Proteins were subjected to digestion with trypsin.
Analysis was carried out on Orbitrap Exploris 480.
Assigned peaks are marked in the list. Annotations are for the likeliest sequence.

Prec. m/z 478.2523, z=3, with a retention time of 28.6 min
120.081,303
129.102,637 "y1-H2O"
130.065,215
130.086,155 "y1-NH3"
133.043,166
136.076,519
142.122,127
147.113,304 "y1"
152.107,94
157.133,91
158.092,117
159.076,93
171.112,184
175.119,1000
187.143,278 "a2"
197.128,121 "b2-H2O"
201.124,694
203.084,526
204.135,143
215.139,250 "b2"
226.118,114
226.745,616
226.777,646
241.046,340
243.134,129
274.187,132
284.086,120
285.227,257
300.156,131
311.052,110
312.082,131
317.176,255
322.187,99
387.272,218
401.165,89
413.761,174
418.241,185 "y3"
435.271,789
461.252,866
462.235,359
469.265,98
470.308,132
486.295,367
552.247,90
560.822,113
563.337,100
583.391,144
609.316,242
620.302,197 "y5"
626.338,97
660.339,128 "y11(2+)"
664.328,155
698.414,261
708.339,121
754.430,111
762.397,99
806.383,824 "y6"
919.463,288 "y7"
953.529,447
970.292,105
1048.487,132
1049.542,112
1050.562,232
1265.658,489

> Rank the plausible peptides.
LTGLEIWSDRDK
Estimated confidence: very strong
Close rivals: none close